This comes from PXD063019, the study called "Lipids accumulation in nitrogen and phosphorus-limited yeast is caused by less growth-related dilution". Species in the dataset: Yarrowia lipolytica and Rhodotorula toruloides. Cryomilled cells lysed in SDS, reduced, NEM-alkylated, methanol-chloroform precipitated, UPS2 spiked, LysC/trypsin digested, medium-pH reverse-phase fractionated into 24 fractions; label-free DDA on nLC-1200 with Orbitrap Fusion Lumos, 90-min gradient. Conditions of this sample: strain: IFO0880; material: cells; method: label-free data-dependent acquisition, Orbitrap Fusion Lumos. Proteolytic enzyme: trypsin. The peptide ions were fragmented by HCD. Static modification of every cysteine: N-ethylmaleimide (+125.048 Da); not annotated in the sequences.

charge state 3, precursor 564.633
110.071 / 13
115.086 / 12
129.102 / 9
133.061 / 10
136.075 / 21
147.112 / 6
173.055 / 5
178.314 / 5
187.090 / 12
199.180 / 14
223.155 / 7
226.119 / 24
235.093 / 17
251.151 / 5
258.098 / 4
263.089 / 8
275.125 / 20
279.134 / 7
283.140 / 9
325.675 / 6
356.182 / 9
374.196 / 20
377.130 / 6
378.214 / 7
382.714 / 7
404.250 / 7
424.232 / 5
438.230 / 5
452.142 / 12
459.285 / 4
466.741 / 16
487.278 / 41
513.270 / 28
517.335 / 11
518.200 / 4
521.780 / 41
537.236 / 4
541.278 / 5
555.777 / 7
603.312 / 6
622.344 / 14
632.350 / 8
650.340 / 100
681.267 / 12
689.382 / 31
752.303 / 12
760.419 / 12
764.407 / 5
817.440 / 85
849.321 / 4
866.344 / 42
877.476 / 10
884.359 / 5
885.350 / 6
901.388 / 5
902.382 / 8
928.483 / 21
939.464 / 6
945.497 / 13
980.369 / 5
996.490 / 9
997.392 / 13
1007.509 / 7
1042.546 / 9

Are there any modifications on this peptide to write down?
The answer is no.

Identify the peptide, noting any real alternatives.
HHVIYPQGAGDLSAVK (99%)

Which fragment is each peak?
{"110.071": "imm. H", "129.102": "y1-H2O", "136.075": "imm. Y", "147.112": "y1", "173.055": "int(GD)", "226.119": "int(PQ)", "275.125": "b2", "283.140": "int(PQG)", "325.675": "b5(2+)", "356.182": "b3-H2O", "374.196": "b3", "404.250": "y4", "438.230": "b7(2+)", "459.285": "a4", "466.741": "b8(2+)", "487.278": "b4", "513.270": "y11-NH3(2+)", "517.335": "y5", "521.780": "y11(2+)", "603.312": "y12(2+)", "622.344": "a5", "650.340": "b5", "689.382": "y7", "760.419": "y8", "817.440": "y9", "945.497": "y10", "1042.546": "y11"}
Probable second peptide in the scan: MMNAYCDR/2 at m/z 564.72, with b2 263.089, b3 377.130, y3 518.200, y4 681.267, y5 752.303, y6 866.344, y7 997.392